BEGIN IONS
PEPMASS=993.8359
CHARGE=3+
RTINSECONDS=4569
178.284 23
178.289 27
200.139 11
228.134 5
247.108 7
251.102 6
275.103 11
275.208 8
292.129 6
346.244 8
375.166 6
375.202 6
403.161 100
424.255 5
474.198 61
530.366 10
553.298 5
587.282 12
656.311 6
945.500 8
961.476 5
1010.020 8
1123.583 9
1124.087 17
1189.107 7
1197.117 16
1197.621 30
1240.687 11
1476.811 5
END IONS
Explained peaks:
b3: 403.161
b4: 474.198
y21 2+ M+1: 1197.621
y20 2+ M+1: 1124.087
y21 2+: 1197.117
b5: 587.282
int AK: 200.139
b2: 275.103
y5: 530.366
y20 2+: 1123.583
y3: 346.244
y2: 275.208
y18 2+: 1010.020
y17 2+: 945.500
a2: 247.108
int LFN: 375.202
a3: 375.166
int YQ: 292.129
b8: 961.476
int NL: 228.134
Sequences that fit:
#1 (-17.03)-QYQALFNLEGVDLEFRDEALDAIAKK 90%
PTMs: cyclisation to pyroglutamate on the N-terminus; Calculated mass: 2978.5026 Da; Source protein: ATP-dependent Clp protease ATP-binding subunit ClpX (clpX, P0A6H3); Precursor neutral mass: 2978.486 Da

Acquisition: Material from Escherichia coli was analysed. The sample: run type: fraction series; strain: K12; material: affinity pull-down eluate from cell lysate; genotype: SPA-tagged nusG; treatment: anti-FLAG pull-down, bait NusG; extract: sulfo-SDA crosslinked tryptic peptides, peptide size exclusion fraction; fraction: SEC fraction 06. Protease: trypsin. Which instrument? Orbitrap Fusion Lumos.